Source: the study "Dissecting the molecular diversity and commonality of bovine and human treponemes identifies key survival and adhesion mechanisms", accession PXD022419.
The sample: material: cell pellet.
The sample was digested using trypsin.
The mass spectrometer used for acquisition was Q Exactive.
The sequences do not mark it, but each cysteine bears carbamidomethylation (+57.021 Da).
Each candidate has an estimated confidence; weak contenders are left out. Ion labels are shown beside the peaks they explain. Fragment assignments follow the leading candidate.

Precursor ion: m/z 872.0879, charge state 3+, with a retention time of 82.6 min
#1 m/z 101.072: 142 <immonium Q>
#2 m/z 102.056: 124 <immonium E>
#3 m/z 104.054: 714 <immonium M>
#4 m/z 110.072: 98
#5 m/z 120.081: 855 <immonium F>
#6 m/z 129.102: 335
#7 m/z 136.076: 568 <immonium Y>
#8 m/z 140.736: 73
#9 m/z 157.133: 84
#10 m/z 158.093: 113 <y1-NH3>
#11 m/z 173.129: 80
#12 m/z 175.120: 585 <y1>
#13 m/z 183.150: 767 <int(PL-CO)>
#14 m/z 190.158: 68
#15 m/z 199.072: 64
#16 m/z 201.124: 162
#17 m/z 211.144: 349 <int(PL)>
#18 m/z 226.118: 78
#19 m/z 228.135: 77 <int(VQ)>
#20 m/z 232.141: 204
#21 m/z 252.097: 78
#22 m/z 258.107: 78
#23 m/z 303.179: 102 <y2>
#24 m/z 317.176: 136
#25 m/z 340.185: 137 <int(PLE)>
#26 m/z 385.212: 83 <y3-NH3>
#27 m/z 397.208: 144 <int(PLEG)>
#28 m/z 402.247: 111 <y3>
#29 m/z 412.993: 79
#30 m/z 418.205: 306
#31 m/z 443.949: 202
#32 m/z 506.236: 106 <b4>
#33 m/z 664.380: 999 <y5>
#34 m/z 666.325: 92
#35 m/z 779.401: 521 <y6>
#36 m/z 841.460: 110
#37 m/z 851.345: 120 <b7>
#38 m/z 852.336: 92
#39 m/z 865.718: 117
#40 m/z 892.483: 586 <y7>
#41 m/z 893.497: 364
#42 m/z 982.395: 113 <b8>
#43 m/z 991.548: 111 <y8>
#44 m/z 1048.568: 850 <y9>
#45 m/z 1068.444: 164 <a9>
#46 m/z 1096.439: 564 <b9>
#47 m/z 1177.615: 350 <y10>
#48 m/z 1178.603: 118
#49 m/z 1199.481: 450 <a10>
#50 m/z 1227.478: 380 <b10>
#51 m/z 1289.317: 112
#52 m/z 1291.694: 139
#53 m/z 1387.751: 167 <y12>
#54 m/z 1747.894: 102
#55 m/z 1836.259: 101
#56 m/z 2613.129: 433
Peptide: FRSDEESMNMPLEGVIDYVVQR - high
Modifications: none; Molecular formula: C112H176N30O38S2; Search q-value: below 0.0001; From protein: Proline--tRNA ligase (proS, A0AA87NRP9); Neutral mass: 2613.242 Da; Order not shown by the fragments: F1-D4, E5-S7, P11-L12, Y18-V19